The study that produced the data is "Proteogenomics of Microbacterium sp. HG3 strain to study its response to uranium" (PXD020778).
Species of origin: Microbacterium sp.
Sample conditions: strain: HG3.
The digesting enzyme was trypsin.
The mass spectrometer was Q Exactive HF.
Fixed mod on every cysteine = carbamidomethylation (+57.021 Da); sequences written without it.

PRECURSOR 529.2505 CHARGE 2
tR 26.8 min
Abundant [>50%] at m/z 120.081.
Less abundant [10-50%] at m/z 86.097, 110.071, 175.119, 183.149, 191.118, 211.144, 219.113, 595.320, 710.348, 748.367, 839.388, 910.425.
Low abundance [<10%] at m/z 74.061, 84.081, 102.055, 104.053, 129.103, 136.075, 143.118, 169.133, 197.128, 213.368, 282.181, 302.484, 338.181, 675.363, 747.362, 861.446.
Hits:
  FAEN(+0.98)GTVYR, 99%
Modified residues: deamidation on N4 | Elemental formula: C47H68N12O16 | Calculated mass: 1056.4876 Da | Observed mass: 1056.486 Da | Residues whose order the peaks leave open: G5-V7
Peaks accounted for: 120.081 = imm(F), 191.118 = a2, 219.113 = b2, 839.388 = y7, 710.348 = y6, 175.119 = y1, 595.320 = y5, 910.425 = y8, 136.075 = imm(Y), 102.055 = imm(E), 338.181 = y2, 74.061 = imm(T)